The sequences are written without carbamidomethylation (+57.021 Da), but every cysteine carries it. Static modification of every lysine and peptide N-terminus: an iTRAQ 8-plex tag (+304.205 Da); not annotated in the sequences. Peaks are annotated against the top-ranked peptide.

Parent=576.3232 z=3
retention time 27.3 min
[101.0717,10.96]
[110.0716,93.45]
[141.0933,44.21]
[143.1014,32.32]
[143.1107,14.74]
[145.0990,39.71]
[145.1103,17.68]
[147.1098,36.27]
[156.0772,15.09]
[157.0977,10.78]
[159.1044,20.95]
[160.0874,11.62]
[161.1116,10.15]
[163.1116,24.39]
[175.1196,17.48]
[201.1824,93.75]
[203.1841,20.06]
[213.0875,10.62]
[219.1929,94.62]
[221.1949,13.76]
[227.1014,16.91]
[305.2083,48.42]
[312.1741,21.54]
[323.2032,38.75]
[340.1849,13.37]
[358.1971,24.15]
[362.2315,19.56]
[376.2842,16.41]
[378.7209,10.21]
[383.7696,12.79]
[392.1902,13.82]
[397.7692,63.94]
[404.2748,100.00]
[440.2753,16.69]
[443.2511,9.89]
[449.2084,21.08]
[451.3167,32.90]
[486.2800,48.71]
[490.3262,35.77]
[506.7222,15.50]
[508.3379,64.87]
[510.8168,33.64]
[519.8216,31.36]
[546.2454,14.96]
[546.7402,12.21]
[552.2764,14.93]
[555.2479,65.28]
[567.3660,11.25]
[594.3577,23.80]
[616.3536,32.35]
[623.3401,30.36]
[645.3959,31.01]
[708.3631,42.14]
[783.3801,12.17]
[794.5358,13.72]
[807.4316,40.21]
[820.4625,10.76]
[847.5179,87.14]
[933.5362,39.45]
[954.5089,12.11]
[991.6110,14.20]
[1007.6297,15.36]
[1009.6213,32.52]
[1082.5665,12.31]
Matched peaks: 101.0717 Imm-Q | 110.0716 Imm-H | 323.2032 y(3)²⁺ | 378.7209 y(4)-NH3²⁺ | 451.3167 y(1) | 490.3262 y(2)-H2O | 508.3379 y(2) | 552.2764 b(2) | 623.3401 a(3) | 645.3959 y(3) | 708.3631 b(4) | 807.4316 b(5) | 954.5089 b(6) | 1082.5665 b(7)
Suggested sequence: SCVGVFQHGK (confidence 99%)
Mods: only the fixed ones; Error: +1.8 ppm; Bond coverage: 7 of 9; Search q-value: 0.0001; Specificity: one end was not made by the enzyme; Order not fixed by the main ion series: S1-C2, V3-G4

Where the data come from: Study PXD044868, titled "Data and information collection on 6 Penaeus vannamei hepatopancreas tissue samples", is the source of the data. The origin of the sample is Penaeus vannamei. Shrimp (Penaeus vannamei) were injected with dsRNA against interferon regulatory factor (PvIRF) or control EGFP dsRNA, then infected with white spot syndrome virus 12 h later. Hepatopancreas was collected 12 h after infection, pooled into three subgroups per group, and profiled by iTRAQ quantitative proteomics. Protease for the digest: trypsin. The measurements were made on Q Exactive HF.